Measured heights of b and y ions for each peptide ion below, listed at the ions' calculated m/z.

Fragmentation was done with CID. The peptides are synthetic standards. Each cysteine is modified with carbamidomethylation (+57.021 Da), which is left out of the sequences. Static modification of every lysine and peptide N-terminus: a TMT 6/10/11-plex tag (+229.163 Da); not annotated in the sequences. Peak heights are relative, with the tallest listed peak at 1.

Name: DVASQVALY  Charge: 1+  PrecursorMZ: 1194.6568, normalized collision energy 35
345.197 0.04 b1
444.266 0.07 b2
515.303 0.13 b3
602.335 0.10 b4
730.393 0.50 b5
829.462 0.78 b6
900.499 0.99 b7
1013.583 1.00 b8

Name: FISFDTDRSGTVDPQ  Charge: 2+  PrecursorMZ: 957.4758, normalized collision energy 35
616.294 0.02 y6
778.401 0.01 b12²⁺
835.915 1.00 b13²⁺
839.450 0.05 b5
859.427 0.02 y8
884.441 0.03 b14²⁺
940.498 0.01 b6
1055.525 0.04 b7
1075.501 0.02 y10
1670.822 0.01 b13

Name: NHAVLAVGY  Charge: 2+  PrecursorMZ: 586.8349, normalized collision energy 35
182.081 0.01 y1
239.103 0.03 y2
326.192 0.05 b4²⁺
338.171 0.04 y3
382.734 0.27 b5²⁺
409.208 0.03 y4
418.253 1.00 b6²⁺
467.787 0.42 b7²⁺
496.298 0.46 b8²⁺
522.292 0.04 y5
552.309 0.02 b3
651.378 0.07 b4
764.462 0.07 b5
835.499 0.11 b6
934.567 0.02 b7

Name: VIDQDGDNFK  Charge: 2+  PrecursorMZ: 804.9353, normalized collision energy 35
329.239 0.21 b1
376.276 0.13 y1
442.323 0.15 b2
523.344 0.10 y2
557.350 1.00 b3
637.387 0.76 y3
685.408 0.09 b4
752.414 0.02 y4
800.435 0.09 b5
809.435 0.21 y5
857.457 0.01 b6
924.462 0.08 y6
972.484 0.48 b7
1052.521 0.32 y7
1086.526 0.05 b8
1167.548 0.15 y8
1233.595 0.05 b9
1280.632 0.17 y9